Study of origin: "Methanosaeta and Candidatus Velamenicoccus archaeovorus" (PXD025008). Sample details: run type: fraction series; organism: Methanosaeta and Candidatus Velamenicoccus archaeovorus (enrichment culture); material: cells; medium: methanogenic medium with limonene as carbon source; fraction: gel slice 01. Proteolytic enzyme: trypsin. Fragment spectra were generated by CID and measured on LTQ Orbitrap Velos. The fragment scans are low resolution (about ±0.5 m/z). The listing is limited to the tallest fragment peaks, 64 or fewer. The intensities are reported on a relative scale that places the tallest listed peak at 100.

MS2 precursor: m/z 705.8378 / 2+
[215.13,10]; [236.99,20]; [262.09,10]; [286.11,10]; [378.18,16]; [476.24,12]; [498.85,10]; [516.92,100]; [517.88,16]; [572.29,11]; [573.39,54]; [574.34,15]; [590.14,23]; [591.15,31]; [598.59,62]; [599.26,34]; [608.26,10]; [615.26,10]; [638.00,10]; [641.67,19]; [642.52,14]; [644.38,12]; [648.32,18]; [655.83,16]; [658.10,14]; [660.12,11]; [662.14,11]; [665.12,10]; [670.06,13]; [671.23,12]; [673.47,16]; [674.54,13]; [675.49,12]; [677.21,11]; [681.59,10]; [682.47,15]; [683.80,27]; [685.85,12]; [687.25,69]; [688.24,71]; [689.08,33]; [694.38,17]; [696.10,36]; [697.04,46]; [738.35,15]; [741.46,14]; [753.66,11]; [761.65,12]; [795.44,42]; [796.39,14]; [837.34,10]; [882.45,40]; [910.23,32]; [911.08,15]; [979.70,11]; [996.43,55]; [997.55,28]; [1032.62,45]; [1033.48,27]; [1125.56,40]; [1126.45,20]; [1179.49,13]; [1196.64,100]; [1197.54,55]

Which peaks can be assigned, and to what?
262.09: y_2+ +DK, 476.24: y_4+ +TI, 591.15: y_5+ +D, 738.35: y_6+ +F, 795.44: y_7+ +G, 882.45: y_8+ +S, 996.43: y_9+ +N, 498.85: y_9++, 1125.56: y_10+ +E, 1196.64: y_11+ +A, 215.13: b_2+ +TL, 286.11: b_3+ +A, 673.47: b_7+, 599.26: y_11++ or b_6-NH3+, 697.04: prec-H2O++, 796.39: y_7+ 13C, 997.55: y_9+ 13C, 1126.45: y_10+ 13C, 1197.54: y_11+ 13C

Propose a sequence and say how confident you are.
  TLAENSGFDTIDK	0.99

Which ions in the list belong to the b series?
b2, b3 and b7.

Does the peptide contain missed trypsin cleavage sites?
Count: 0.

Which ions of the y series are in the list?
y2, y4, y5, y6, y7, y8, y9, y10 and y11.

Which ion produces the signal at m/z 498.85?
mz=498.85; ion=y_9++; description=the last 9 residues (NSGFDTIDK), charge 2+